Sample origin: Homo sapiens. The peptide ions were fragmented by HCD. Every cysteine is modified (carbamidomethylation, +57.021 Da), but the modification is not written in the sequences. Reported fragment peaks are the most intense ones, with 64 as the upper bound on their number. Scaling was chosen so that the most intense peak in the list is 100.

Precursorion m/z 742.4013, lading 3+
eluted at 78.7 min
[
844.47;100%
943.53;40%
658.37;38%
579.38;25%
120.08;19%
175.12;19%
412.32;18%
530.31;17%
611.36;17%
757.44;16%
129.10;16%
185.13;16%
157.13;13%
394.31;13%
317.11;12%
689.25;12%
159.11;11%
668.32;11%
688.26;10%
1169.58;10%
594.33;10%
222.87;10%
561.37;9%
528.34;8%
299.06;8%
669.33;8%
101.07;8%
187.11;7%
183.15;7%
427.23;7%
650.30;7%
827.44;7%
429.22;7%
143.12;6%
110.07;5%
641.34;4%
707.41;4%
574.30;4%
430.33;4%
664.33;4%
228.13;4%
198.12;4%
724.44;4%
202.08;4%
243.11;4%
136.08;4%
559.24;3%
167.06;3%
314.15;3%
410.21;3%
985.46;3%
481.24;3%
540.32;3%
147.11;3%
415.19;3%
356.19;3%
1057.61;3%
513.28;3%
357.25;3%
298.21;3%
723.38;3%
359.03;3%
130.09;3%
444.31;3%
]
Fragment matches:
mz,ion
844.47,y7
943.53,y8
658.37,y5
175.12,y1
530.31,y4
611.36,b6
757.44,y6
185.13,b2
157.13,a2
317.11,internal SND
159.11,internal VS-CO
1169.58,b11
594.33,b6-NH3
101.07,imm. Q
187.11,internal VS
427.23,internal LNQA
827.44,y7-NH3
641.34,y5-NH3
707.41,b7-NH3
228.13,internal LN
724.44,b7
202.08,internal SN
243.11,internal NQ
314.15,internal NQA
540.32,b5
356.19,internal LNQ
513.28,y4-NH3
298.21,b3
Match: ALLNQALESNDLVSVQNQLR, probability 0.99
Share of listed intensity explained: 60%